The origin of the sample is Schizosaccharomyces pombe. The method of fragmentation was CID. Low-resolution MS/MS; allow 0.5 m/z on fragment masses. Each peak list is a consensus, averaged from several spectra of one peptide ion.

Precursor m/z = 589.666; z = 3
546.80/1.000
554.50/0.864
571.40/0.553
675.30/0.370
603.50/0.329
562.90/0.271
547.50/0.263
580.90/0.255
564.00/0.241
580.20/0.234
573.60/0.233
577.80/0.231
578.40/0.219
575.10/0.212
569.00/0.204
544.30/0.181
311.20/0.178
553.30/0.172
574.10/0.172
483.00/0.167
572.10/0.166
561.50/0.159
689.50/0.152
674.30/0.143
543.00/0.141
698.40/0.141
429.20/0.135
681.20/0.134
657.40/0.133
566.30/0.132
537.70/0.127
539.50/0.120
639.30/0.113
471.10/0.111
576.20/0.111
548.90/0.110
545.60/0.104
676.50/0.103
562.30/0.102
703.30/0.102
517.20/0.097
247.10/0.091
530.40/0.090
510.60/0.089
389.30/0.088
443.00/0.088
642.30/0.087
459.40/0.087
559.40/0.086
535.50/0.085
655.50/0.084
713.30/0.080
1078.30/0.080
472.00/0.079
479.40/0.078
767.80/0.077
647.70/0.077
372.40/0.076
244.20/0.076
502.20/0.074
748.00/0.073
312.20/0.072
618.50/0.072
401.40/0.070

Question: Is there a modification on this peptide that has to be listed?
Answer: No.

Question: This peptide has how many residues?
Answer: Its length is 15 residues.

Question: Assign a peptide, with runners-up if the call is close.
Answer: FSTLLLQFQAFVQPK [0.99]

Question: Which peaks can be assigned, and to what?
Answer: 546.80 = y9²⁺; 675.30 = b6; 603.50 = y10²⁺; 544.30 = b5-H2O; 483.00 = y8²⁺; 689.50 = y6 or b12-H2O²⁺; 698.40 = b12²⁺; 657.40 = b6-H2O; 471.10 = y4; 372.40 = y3; 244.20 = y2; 618.50 = y5